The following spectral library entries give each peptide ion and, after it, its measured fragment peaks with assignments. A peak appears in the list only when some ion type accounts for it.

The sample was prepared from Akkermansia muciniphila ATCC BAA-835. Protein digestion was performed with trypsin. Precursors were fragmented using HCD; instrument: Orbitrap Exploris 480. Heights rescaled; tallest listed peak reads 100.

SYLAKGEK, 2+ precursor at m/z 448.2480
(129.102 12) <y1-H2O>
(130.086 3) <y1-NH3>
(136.076 10) <immonium Y>
(147.113 6) <y1>
(185.129 1) <LA internal>
(200.139 3) <AK internal>
(223.107 100) <a2>
(251.102 26) <b2>
(258.145 2) <y2-H2O>
(315.167 3) <y3-H2O>
(323.200 9) <y6++>
(333.177 16) <y3>
(364.186 6) <b3>
(370.244 2) <LAKG internal>
(386.205 2) <AKGE internal>
(404.732 11) <y7++>
(435.224 2) <b4>
(439.734 2) <prec-NH3++>
(443.261 3) <y4-H2O>
(461.272 14) <y4>
(514.294 4) <y5-H2O>
(532.308 41) <y5>
(620.345 1) <b6>
(627.379 5) <y6-H2O>
(645.392 78) <y6>
(749.385 1) <b7>
(808.457 4) <y7>
Assignment confidence: secure, 99%